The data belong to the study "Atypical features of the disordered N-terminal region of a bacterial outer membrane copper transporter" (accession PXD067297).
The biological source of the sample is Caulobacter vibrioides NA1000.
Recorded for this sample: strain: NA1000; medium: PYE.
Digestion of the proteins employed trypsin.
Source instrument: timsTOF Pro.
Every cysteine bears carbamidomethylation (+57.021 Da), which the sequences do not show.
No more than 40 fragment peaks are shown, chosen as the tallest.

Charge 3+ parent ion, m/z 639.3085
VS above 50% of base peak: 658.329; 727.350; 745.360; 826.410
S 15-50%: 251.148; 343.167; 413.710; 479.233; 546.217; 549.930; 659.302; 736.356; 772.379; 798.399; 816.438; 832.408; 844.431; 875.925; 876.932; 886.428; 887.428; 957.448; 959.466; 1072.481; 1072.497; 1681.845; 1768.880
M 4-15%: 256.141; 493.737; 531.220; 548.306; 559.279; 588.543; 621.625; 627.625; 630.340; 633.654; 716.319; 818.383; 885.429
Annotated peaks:
343.167 → b3
413.710 → b8-H2O(2+)
479.233 → y9(2+)
546.217 → y5
630.340 → a6
658.329 → b6
659.302 → y6
727.350 → b7-H2O
745.360 → b7
772.379 → y7
816.438 → a8
826.410 → b8-H2O
832.408 → b16-H2O(2+)
844.431 → b8
875.925 → b17-H2O(2+)
886.428 → y8
957.448 → y9
959.466 → b9
1072.497 → y10
1681.845 → b16
1768.880 → b17
Top hit: RGEAPFSVDANLLHSSSE - 99%
Modifications: none
Molecular formula: C81H126N24O30
Theoretical neutral mass: 1914.9072 Da
Precursor mass error: -1.8 ppm
Taxon: Caulobacter vibrioides
Neutral mass: 1914.904 Da
Peptide ends: one end was not made by the enzyme